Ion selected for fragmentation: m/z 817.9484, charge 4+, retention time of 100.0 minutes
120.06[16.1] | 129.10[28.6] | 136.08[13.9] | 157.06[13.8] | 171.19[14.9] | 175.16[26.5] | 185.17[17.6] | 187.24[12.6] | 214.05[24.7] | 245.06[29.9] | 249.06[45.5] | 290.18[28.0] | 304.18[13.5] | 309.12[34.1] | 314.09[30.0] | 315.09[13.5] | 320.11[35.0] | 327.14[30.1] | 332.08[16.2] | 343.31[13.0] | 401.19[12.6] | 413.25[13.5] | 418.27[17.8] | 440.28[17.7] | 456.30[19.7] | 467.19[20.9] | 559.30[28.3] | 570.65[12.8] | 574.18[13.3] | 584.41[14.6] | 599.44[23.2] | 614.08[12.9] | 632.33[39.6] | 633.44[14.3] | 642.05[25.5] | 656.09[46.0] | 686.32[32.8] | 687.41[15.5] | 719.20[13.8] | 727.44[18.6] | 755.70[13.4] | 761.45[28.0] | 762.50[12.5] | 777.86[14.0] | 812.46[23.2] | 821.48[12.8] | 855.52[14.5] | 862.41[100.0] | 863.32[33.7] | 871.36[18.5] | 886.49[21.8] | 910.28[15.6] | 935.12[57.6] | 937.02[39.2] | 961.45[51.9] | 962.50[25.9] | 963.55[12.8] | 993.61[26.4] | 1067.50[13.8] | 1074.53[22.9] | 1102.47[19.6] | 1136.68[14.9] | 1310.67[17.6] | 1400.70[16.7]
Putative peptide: KVDIKPFAIQGLPM(ox)SVQPTQLVTETLNER
Estimated confidence: 99%
Modifications: oxidation on M14; Chemical formula: C145H242N38O45S; Calculated monoisotopic mass: 3267.7537 Da; Matched intensity: 45%; Order not shown by the fragments: K1-D3, P6-G11, L12-M14, V16-Q17, P18-Q20, T25-L26
Assignments: y1 = 175.16, y2 = 304.18, y3 = 418.27, y5 = 632.33, y6 = 761.45, y7 = 862.41, y8 = 961.45, y9 = 1074.53, y12 = 1400.70, b3 = 343.31, b4 = 456.30, b5 = 584.41, b11²⁺ = 599.44, b14²⁺ = 777.86, b15²⁺ = 821.48, b17²⁺ = 935.12, y1-H2O = 157.06, y3-NH3 = 401.19, b15-H2O²⁺ = 812.46, b12²⁺ or b18³⁺ = 656.09, F immonium = 120.06, y5 13C = 633.44, y6 13C = 762.50, y7 13C = 863.32, y8 13C = 962.50

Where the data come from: Source organism: Salmonella phage SPN3US. Conditions of this sample: material: cells; medium: M9CA medium with glucose. Protein digestion was performed with trypsin. Mass spectrometer: Orbitrap Fusion Lumos. Low-resolution MS/MS; allow 0.5 m/z on fragment masses.